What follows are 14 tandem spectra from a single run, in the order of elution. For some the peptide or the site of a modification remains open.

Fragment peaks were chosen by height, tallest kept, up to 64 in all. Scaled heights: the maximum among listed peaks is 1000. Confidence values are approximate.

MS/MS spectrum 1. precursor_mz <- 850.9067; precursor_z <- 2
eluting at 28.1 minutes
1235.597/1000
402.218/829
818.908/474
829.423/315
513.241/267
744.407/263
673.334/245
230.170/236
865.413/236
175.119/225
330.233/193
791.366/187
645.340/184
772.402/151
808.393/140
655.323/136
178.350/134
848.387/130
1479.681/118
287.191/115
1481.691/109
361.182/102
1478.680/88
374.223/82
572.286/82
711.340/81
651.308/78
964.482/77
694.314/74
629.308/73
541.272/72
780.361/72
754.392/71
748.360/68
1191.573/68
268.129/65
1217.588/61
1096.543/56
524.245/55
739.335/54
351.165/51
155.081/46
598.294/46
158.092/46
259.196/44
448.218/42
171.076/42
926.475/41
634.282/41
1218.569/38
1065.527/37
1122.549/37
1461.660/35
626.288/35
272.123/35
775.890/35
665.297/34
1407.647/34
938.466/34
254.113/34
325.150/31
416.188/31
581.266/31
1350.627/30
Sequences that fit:
  [TMT6plex]-GDP[Oxidation]GTVGPP[Oxidation]GPM[Oxidation]GER (confidence 60%)
  [TMT6plex]-GDP[Oxidation]GTVGPP[Oxidation]GP[Oxidation]MGER (confidence 10%)
  anything else (confidence 30%)
The fragments leave the site open.
Interpreted peaks for the leading candidate:
y1-NH3	158.092
y1	175.119
whole tag	230.170
P[Oxidation]GT-H2O internal	254.113
a1	259.196
GPP[Oxidation] internal	268.129
P[Oxidation]GT internal	272.123
b1	287.191
GPP[Oxidation]G internal	325.150
y3	361.182
a2	374.223
b2	402.218
y5-CH4SO	541.272
b4	572.286
y6-CH4SO	598.294
a5	645.340
b5-H2O	655.323
b5	673.334
y7-CH4SO	711.340
a6	744.407
b6-H2O	754.392
b6	772.402
y8-CH4SO	808.393
precursor-CH4SO^2	818.908
b7	829.423
y9-CH4SO	865.413
b8	926.475
y10-CH4SO	964.482
y11-CH4SO	1065.527
b10	1096.543
y12-CH4SO	1122.549
y13-CH4SO	1235.597
y14-CH4SO	1350.627

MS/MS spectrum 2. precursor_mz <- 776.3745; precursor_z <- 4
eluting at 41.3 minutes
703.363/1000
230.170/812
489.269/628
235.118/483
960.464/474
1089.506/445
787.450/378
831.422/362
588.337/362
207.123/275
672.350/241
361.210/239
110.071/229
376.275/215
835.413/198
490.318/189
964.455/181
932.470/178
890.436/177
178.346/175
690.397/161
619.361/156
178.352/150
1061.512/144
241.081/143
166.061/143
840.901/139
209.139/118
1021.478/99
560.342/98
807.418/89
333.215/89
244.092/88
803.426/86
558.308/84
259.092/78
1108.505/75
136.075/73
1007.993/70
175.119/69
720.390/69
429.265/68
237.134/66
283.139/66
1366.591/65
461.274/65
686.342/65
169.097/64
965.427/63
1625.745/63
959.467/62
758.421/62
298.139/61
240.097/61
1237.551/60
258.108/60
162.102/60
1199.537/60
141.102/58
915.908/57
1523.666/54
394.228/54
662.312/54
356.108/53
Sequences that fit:
  [TMT6plex]-MQVDQEEPHVEEQQQQTPAENK[TMT6plex] with a sodium ion in place of a proton (+21.982 Da) (unlocalised) (confidence 90%)
Interpreted peaks:
immonium H	110.071
PA-CO internal	141.102
PA internal	169.097
PH-CO internal	207.123
HV-CO internal	209.139
whole tag	230.170
PH internal	235.118
HV internal	237.134
QE-H2O internal	240.097
EE-H2O internal	241.081
DQ internal	244.092
QE internal	258.108
EE internal	259.092
PAE internal	298.139
a1	333.215
b1	361.210
y1	376.275
y5^2	394.228
a2	461.274
b2	489.269
y2	490.318
a3	560.342
b3	588.337
y3	619.361
b9^2	662.312
b4-NH3	686.342
y4	690.397
b4	703.363
y5	787.450
a5	803.426
b5	831.422
y12^2	840.901
y13^2	890.436
b13^2	915.908
a6	932.470
b6	960.464
a7	1061.512
b7	1089.506

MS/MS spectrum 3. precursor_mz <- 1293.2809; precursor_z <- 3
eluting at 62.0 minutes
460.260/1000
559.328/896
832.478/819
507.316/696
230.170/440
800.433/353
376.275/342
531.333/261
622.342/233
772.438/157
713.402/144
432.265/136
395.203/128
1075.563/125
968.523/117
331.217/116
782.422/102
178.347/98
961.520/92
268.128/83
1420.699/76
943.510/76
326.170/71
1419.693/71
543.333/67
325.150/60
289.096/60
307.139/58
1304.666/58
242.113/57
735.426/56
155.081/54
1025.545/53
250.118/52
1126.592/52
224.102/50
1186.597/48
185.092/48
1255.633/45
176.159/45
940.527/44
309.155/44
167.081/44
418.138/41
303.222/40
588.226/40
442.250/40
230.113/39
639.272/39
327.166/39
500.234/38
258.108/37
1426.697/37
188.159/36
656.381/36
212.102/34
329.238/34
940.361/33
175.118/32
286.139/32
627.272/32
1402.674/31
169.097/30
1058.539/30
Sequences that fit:
  [TMT6plex]-TEVPGSPAGTEGNC[Carbamidomethyl]QEATGPSTVDTQNEPLDMK[TMT6plex] selected as M+2 (confidence 95%)
Monoisotopic mass: 3874.8243 Da
Intensity explained: 90%
Cleavages seen: 20 of 32
Interpreted peaks:
PG internal	155.081
SP-H2O internal	167.081
PA internal	169.097
SP internal	185.092
TQ-H2O internal	212.102
PGS-H2O internal	224.102
TQ internal	230.113
whole tag	230.170
PGS internal	242.113
QE internal	258.108
PST-H2O internal	268.128
PST internal	286.139
C[Carbamidomethyl]Q internal	289.096
a1	303.222
EVP internal	326.170
PAGT internal	327.166
b1	331.217
y1	376.275
C[Carbamidomethyl]QE internal	418.138
a2	432.265
b2-H2O	442.250
b2	460.260
PSTVD internal	500.234
y2	507.316
a3	531.333
b3	559.328
y3	622.342
b4	656.381
b5	713.402
y4	735.426
a6	772.438
b6-H2O	782.422
b6	800.433
y5	832.478
a8	940.527
y6-H2O	943.510
y6	961.520
b8	968.523
b9	1025.545
y7-NH3	1058.539
y7	1075.563
b10	1126.592
y8-NH3	1186.597
b11	1255.633
y9	1304.666
y10-NH3	1402.674
y10	1419.693
y10 13C	1420.699
b13	1426.697

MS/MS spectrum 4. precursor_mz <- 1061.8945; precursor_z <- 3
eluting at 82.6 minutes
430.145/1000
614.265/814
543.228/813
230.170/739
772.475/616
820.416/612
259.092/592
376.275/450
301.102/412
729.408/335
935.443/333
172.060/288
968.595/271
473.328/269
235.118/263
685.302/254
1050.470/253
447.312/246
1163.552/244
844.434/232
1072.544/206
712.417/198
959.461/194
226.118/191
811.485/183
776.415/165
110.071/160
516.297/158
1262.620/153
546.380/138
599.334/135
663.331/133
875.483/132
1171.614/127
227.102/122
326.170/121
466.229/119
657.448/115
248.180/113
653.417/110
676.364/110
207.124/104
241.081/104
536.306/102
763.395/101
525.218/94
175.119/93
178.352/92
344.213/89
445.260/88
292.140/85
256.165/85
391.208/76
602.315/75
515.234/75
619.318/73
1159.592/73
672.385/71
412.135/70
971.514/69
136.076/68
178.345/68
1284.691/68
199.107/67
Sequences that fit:
  [TMT6plex]-NTAM[Oxidation]LVC[Carbamidomethyl]STPQFPHGVIDPVPEVAK[TMT6plex] selected as M+2 (confidence 80%)
  [TMT6plex]-NTAM[Oxidation]LVC[Carbamidomethyl]STPQ[Deamidated]FPHGVIDPVPEVAK[TMT6plex] selected as M+1 (confidence 10%)
A deamidated peptide is hard to tell from a heavier isotope of the unmodified one.
Interpreted peaks for the leading candidate:
immonium H	110.071
whole tag	230.170
PHG internal	292.140
IDP internal	326.170
b1	344.213
y1	376.275
PHGV internal	391.208
b2	445.260
y2	447.312
b3	516.297
y3	546.380
b4-CH4SO	599.334
PHGVID internal	619.318
b4	663.331
b5-CH4SO	712.417
y5	772.475
b5	776.415
b6-CH4SO	811.485
b6	875.483
b15-NH3^2	935.443
y7	968.595
b7-CH4SO	971.514
b9-CH4SO	1159.592

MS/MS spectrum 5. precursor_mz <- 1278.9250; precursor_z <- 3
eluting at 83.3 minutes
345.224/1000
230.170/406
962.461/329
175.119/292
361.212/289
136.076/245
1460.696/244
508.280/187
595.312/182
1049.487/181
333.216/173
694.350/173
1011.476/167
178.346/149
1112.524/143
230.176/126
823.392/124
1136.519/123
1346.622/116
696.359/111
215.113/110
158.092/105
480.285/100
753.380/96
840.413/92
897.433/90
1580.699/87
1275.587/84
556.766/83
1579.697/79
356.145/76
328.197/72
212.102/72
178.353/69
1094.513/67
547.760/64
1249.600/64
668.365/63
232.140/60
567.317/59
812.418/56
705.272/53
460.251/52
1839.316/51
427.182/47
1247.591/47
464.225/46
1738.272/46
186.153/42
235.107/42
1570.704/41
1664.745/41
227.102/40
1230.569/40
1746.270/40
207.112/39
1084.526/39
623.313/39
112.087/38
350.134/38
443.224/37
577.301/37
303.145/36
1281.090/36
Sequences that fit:
  [TMT6plex]-MFSTGSGNTYAYGVMDSGYRPNLSPEEAYDLGR (confidence 99%)
Monoisotopic mass: 3833.7504 Da
Intensity explained: 86%
Cleavages seen: 23 of 32
Interpreted peaks:
immonium R-NH3	112.087
immonium Y	136.076
y1-NH3	158.092
y1	175.119
FS-CO internal	207.112
PN internal	212.102
y2-NH3	215.113
PE internal	227.102
whole tag	230.170
y2	232.140
FS internal	235.107
y3-NH3	328.197
a1	333.216
y3	345.224
AYD internal	350.134
PEE internal	356.145
b1	361.212
PEEA internal	427.182
y4-NH3	443.224
y4	460.251
SGYR internal	464.225
a2	480.285
b2	508.280
a3	567.317
b3-H2O	577.301
b3	595.312
y5	623.313
a4	668.365
y6	694.350
b4	696.359
PEEAYD internal	705.272
b5	753.380
a6	812.418
y7	823.392
b6	840.413
b7	897.433
y17^2	962.461
b8	1011.476
y9	1049.487
a9	1084.526
b9-H2O	1094.513
b9	1112.524
y10	1136.519
a10	1247.591
y11	1249.600
b10	1275.587
b11	1346.622
y13	1460.696

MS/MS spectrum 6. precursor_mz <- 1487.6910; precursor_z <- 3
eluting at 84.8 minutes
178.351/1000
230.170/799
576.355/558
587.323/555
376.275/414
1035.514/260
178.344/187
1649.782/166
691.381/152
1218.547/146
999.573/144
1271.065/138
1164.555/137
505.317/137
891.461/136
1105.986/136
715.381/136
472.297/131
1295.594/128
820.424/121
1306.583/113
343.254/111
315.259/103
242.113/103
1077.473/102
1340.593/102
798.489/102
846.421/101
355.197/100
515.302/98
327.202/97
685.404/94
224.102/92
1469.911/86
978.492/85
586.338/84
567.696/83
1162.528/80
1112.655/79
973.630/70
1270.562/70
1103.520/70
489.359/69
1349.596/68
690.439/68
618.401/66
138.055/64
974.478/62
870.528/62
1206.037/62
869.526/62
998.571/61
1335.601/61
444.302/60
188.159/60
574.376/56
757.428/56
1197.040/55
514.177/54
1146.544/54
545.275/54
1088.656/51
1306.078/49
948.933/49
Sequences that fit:
  [TMT6plex]-LEDQMQEDREEGSFTEGLSEASLPSGLMEGSAEDAEK[TMT6plex] selected as M+1 (confidence 99%)
Monoisotopic mass: 4459.0572 Da
Intensity explained: 66%
Cleavages seen: 26 of 36
Interpreted peaks:
PSG-H2O internal	224.102
whole tag	230.170
PSG internal	242.113
a1	315.259
b1	343.254
LPSG internal	355.197
y1	376.275
a2	444.302
b2	472.297
y2	505.317
y3	576.355
b3	587.323
y4	691.381
b4	715.381
y5	820.424
b5	846.421
y6	891.461
b6	974.478
y7	978.492
y8	1035.514
b16^2	1077.473
b7	1103.520
b17^2	1105.986
y9-H2O	1146.544
b18^2	1162.528
y9	1164.555
b19-H2O^2	1197.040
b19^2	1206.037
b8	1218.547
b20^2	1270.562
b20^2 13C	1271.065
y10	1295.594
b21^2	1306.078
b21^2 13C	1306.583
b22-H2O^2	1340.593
b22^2	1349.596
y14	1649.782

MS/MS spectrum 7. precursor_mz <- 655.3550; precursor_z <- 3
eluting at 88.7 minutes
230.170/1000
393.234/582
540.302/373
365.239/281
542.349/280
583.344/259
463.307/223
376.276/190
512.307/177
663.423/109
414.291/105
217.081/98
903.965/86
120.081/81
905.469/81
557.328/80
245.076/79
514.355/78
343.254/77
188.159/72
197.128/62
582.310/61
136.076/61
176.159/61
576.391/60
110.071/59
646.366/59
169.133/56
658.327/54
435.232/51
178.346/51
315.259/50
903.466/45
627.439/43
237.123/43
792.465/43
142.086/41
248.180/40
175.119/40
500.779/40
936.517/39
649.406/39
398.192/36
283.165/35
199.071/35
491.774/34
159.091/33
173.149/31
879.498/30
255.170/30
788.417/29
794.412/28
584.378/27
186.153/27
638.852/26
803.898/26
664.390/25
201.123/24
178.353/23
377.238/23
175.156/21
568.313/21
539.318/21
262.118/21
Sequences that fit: unknown

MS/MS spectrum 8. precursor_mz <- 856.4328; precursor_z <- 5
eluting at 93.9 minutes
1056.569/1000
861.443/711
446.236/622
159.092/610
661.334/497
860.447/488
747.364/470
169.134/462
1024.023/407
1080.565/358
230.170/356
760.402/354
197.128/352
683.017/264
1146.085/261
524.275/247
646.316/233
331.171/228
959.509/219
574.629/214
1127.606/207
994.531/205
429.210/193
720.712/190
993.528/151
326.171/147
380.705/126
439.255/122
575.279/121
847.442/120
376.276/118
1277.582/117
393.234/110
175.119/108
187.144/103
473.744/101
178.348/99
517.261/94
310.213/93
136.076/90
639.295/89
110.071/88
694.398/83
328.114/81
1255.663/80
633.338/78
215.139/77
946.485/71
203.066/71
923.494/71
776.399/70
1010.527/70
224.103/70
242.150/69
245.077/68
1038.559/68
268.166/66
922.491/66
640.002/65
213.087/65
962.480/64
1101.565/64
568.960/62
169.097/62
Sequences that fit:
  [TMT6plex]-YMHVWSEDSK[TMT6plex]PVELMWSDETLQAPVLTAEPSSR selected as M+1 (confidence 99%)
Monoisotopic mass: 4276.1226 Da
Intensity explained: 88%
Cleavages seen: 22 of 32
Interpreted peaks:
immonium H	110.071
immonium Y	136.076
immonium W	159.092
AP internal	169.097
PV-CO internal	169.134
y1	175.119
TL-CO internal	187.144
PV internal	197.128
DS internal	203.066
TL internal	215.139
whole tag	230.170
LQ internal	242.150
ED internal	245.077
APV internal	268.166
PVL internal	310.213
PVE internal	326.171
b3^2	331.171
b4^2	380.705
b1	393.234
y4-NH3	429.210
PVEL internal	439.255
y4	446.236
b5^2	473.744
b6^2	517.261
b2	524.275
b10^3	574.629
y5	575.279
a3	633.338
b8^2	639.295
b12^3	640.002
y6	646.316
b3	661.334
b13^3	683.017
b14^3	720.712
y7	747.364
b4	760.402
y8	860.447
b10^2	861.443
b5	946.485
y9	959.509
b13^2	1024.023
y10-H2O	1038.559
y10	1056.569
b14^2	1080.565
y11	1127.606
b15^2	1146.085
y12	1255.663
b8	1277.582

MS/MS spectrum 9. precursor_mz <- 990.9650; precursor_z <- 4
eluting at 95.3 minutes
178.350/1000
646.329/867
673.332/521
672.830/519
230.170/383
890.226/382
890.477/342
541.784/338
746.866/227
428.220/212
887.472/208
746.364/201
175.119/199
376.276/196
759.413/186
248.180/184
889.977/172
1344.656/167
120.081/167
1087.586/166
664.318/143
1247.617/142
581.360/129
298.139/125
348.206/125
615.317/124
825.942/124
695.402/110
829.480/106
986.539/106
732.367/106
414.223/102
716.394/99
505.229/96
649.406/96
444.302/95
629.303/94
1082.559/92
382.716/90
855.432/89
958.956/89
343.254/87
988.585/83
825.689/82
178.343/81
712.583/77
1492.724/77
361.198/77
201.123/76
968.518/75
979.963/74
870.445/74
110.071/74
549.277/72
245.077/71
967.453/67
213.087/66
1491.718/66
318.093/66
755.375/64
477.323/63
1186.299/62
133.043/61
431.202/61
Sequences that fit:
  [TMT6plex]-LTHNC[Carbamidomethyl]LNFDFIGTSTDESSDDLC[Carbamidomethyl]TVQIPTSWR selected as M+2 (confidence 99%)
Monoisotopic mass: 3957.8352 Da
Intensity explained: 62%
Cleavages seen: 19 of 31
Interpreted peaks:
immonium H	110.071
immonium F	120.081
immonium C(cam)	133.043
y1	175.119
TV internal	201.123
whole tag	230.170
DE internal	245.077
SDD internal	318.093
b1	343.254
b4^2	348.206
y2	361.198
b5^2	428.220
y3-NH3	431.202
b2	444.302
b7^2	541.784
y4	549.277
b3	581.360
b8^2	615.317
y5-NH3	629.303
y5	646.329
b9-NH3^2	664.318
b9^2	672.830
b9^2 13C	673.332
b4	695.402
b10^2	746.364
b10^2 13C	746.866
y6	759.413
b5	855.432
y7-NH3	870.445
y7	887.472
b6	968.518
y8	986.539
b7	1082.559
y9	1087.586
y10	1247.617
b9	1344.656
b10	1491.718
b10 13C	1492.724

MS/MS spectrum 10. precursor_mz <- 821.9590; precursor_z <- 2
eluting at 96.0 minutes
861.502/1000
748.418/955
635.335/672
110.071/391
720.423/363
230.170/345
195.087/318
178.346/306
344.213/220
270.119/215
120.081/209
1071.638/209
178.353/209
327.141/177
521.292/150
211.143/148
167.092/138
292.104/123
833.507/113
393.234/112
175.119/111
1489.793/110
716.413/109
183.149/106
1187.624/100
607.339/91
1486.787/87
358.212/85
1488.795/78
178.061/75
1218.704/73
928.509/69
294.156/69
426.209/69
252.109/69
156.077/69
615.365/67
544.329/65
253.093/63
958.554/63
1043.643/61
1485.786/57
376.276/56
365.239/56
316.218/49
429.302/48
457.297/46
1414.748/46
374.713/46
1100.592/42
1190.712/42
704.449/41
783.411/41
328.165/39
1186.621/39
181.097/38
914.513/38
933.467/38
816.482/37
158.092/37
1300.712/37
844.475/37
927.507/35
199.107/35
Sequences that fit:
  [TMT6plex]-NISATPTFLFFR (confidence 85%)
  anything else (confidence 15%)
Monoisotopic mass: 1641.9082 Da
Intensity explained: 16%
Cleavages seen: 7 of 11
Interpreted peaks:
immonium F	120.081
y1-NH3	158.092
y1	175.119
whole tag	230.170
a1	316.218
b1	344.213
a2	429.302
b2	457.297
b3	544.329
b4	615.365
b5	716.413
b7	914.513
y7	927.507
y10	1186.621

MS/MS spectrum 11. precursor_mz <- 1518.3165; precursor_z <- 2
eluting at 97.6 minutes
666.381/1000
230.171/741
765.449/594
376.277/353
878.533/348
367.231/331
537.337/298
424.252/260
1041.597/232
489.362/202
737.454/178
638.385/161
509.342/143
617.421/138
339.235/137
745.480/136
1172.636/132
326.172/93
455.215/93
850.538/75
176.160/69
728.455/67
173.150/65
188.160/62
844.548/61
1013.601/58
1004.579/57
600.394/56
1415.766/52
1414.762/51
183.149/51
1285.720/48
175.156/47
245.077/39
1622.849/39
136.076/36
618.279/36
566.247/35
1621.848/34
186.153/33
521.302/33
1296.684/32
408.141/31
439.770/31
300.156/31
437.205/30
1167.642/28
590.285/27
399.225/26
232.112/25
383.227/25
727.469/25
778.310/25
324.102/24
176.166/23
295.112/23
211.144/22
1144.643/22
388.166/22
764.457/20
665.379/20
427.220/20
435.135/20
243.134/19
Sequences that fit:
  [TMT6plex]-HGLEVIYMIEPIDEYC[Carbamidomethyl]VQQLK[TMT6plex] (confidence 90%)
Monoisotopic mass: 3034.5913 Da
Intensity explained: 92%
Cleavages seen: 18 of 20
Interpreted peaks:
immonium Y	136.076
PI-CO internal	183.149
PI internal	211.144
whole tag	230.171
LE internal	243.134
DE internal	245.077
YM internal	295.112
GLE internal	300.156
YC[Carbamidomethyl] internal	324.102
PID internal	326.172
a1	339.235
b1	367.231
y1	376.277
C[Carbamidomethyl]VQ internal	388.166
GLEV internal	399.225
DEY internal	408.141
b2	424.252
EPID internal	455.215
y2	489.362
a3	509.342
b3	537.337
y3-NH3	600.394
y3	617.421
PIDEY internal	618.279
a4	638.385
b4	666.381
y4-H2O	727.469
y4-NH3	728.455
a5	737.454
y4	745.480
b5	765.449
PIDEYC[Carbamidomethyl] internal	778.310
y5	844.548
a6	850.538
b6	878.533
y6	1004.579
a7	1013.601
b7	1041.597
a8	1144.643
y7	1167.642
b8	1172.636
b9	1285.720
y8	1296.684
b10	1414.762
b10 13C	1415.766
y11	1621.848
y11 13C	1622.849

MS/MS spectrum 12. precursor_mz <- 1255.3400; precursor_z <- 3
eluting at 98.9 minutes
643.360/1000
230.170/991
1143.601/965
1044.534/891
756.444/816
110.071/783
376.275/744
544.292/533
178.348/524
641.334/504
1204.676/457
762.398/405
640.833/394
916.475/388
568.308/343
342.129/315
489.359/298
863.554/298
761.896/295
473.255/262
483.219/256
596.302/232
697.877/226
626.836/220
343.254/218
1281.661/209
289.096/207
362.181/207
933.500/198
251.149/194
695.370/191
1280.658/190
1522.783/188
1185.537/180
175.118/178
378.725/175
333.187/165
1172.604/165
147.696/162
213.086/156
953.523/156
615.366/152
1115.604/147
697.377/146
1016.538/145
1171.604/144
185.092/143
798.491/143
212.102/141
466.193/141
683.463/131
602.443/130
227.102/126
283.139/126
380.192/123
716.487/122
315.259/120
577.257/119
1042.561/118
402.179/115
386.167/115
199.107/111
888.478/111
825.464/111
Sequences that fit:
  [TMT6plex]-GGEAVLC[Carbamidomethyl]QVHLELPPSSNIVQTPEDFNLLK[TMT6plex] selected as M+1 (confidence 60%)
  [TMT6plex]-GGEAVLC[Carbamidomethyl]QVHLELPPSSN[Deamidated]IVQTPEDFNLLK[TMT6plex] (confidence 30%)
  [TMT6plex]-GGEAVLC[Carbamidomethyl]QVHLELPPSSNIVQ[Deamidated]TPEDFNLLK[TMT6plex] (confidence 5%)
A deamidated peptide is hard to tell from a heavier isotope of the unmodified one.
Interpreted peaks for the leading candidate:
immonium H	110.071
PS internal	185.092
TP internal	199.107
PE internal	227.102
whole tag	230.170
HL internal	251.149
C[Carbamidomethyl]Q internal	289.096
PED internal	342.129
HLE-H2O internal	362.181
y1	376.275
HLE internal	380.192
PSSN internal	386.167
LC[Carbamidomethyl]Q internal	402.179
b3	473.255
PPSSN internal	483.219
y2	489.359
b4	544.292
PPSSNI internal	596.302
y3	602.443
a5	615.366
b10^2	640.833
b10^2 13C	641.334
b5	643.360
b11^2	697.377
b11^2 13C	697.877
y4	716.487
b6	756.444
b12^2	761.896
b12^2 13C	762.398
y5	863.554
a7	888.478
b7	916.475
a8	1016.538
b8	1044.534
a9	1115.604
b9	1143.601
y8	1204.676
b10	1280.658
b10 13C	1281.661
b12	1522.783

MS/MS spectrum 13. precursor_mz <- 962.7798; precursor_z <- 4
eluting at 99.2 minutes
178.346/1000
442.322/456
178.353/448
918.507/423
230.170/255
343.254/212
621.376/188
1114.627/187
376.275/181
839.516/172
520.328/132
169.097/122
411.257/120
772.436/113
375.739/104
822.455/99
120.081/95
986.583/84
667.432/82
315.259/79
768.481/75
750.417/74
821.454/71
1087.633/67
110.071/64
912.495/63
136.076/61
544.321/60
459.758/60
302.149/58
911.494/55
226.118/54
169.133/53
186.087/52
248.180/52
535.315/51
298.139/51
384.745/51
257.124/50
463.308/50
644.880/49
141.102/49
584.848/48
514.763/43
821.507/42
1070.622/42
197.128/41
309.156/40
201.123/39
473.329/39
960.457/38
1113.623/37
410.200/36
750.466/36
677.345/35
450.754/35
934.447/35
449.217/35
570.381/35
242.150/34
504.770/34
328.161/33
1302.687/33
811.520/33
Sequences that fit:
  [TMT6plex]-LVPQTAFTVTANAVANAAIQHNASLPVPAETGSK[TMT6plex] selected as M+1 (confidence 40%)
  [TMT6plex]-LVPQTAFTVTANAVANAAIQHN[Deamidated]ASLPVPAETGSK[TMT6plex] (confidence 20%)
  [TMT6plex]-LVPQTAFTVTANAVAN[Deamidated]AAIQHNASLPVPAETGSK[TMT6plex] (confidence 20%)
  anything else (confidence 20%)
A deamidated peptide is hard to tell from a heavier isotope of the unmodified one.
Interpreted peaks for the leading candidate:
immonium H	110.071
immonium F	120.081
PA-CO internal	141.102
PA internal	169.097
VP-CO internal	169.133
AN internal	186.087
VP internal	197.128
TV internal	201.123
PQ internal	226.118
whole tag	230.170
IQ internal	242.150
ANA internal	257.124
PAE internal	298.139
a1	315.259
ANAA internal	328.161
b1	343.254
y1	376.275
b2	442.322
y7-H2O^2	450.754
y7^2	459.758
y2	463.308
y3	520.328
y4	621.376
b4	667.432
y5	750.417
b5-H2O	750.466
b5	768.481
a6	811.520
y6	821.454
b6-H2O	821.507
y6 13C	822.455
b6	839.516
y7	918.507
b7	986.583
b8	1087.633
y9	1114.627

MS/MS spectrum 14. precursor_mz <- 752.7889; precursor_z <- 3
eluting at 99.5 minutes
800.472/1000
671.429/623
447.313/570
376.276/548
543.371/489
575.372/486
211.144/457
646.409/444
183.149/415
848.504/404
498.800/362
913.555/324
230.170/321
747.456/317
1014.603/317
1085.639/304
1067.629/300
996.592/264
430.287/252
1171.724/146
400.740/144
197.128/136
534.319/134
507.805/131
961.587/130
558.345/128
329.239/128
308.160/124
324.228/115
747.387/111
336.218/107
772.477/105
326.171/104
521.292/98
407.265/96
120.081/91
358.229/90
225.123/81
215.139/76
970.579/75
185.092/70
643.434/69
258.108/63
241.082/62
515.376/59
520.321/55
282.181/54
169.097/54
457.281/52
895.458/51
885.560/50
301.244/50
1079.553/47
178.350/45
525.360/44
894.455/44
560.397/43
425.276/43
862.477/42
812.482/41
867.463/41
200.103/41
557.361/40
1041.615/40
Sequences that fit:
  [TMT6plex]-VTIQELTAPLLTTAQAK[TMT6plex] (confidence 99%)
Monoisotopic mass: 2255.3506 Da
Intensity explained: 80%
Cleavages seen: 15 of 16
Interpreted peaks:
AP internal	169.097
PL-CO internal	183.149
TI-H2O internal	197.128
AQ internal	200.103
PL internal	211.144
TI internal	215.139
whole tag	230.170
QE internal	258.108
APL internal	282.181
a1	301.244
PLL internal	324.228
b1	329.239
y1	376.276
PLLT internal	425.276
b2	430.287
y2	447.313
a3	515.376
b3-H2O	525.360
b3	543.371
y3-H2O	557.361
y3-NH3	558.345
y3	575.372
a4	643.434
y4	646.409
b4	671.429
y5	747.456
a5	772.477
b5	800.472
y6	848.504
a6	885.560
b6	913.555
y7	961.587
b7-H2O	996.592
b7	1014.603
b8-H2O	1067.629
b8	1085.639
y9	1171.724

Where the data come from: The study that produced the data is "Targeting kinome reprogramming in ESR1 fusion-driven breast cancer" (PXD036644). Species in the dataset: Homo sapiens and Mus musculus. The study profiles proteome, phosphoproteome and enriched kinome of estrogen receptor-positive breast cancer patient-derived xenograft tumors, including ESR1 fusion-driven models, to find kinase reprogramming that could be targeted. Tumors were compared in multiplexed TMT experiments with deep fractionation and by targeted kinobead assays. Experimental condition: material: patient-derived xenograft tumor; clinical group: ER-positive breast cancer; fraction: 05. Cleavage enzyme: trypsin. Acquisition details: instrument LTQ Orbitrap, fragmentation HCD.